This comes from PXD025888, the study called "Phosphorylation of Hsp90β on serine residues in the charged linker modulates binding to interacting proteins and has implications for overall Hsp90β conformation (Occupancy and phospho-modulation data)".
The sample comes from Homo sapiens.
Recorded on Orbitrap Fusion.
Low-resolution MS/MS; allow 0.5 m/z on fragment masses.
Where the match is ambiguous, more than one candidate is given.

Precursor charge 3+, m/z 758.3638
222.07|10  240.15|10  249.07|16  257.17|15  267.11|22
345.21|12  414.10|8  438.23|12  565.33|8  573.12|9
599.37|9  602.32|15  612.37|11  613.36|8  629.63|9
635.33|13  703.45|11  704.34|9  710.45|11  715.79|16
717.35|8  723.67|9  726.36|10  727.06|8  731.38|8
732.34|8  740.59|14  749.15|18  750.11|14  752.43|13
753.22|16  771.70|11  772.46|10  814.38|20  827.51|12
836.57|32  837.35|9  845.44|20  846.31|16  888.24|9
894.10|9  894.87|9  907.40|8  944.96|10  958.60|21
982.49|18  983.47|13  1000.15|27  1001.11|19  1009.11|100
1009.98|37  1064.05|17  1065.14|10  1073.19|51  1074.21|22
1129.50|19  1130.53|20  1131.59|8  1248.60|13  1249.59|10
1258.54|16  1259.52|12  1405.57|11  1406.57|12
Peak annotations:
240.15: b_2-NH3
257.17: b_2
345.21: y_3
565.33: y_9²⁺
573.12: b_9²⁺
602.32: y_5 or b_5
703.45: y_11²⁺
731.38: b_6
752.43: precursor-H2O³⁺
836.57: y_13²⁺ or b_13²⁺
845.44: y_7
894.10: y_14²⁺
958.60: y_15²⁺
982.49: y_8
983.47: y_8 M+1
1009.11: y_16²⁺
1064.05: b_17²⁺ or y_17-H2O²⁺
1073.19: y_17²⁺
1129.50: y_9
1258.54: y_10
1259.52: y_10 M+1
1405.57: y_11
1406.57: y_11 M+1
Peptide candidates:
1. KKTEDEHFEFHSRPC(+57.02)PTK: 0.99
Mods: carbamidomethylation on C15
Chemical formula: C99H149N29O31S
Theoretical neutral mass: 2272.0695 Da
Share of listed intensity explained: 45%
Bond coverage: 11 of 17
Species: Homo sapiens
Precursor neutral mass: 2272.070 Da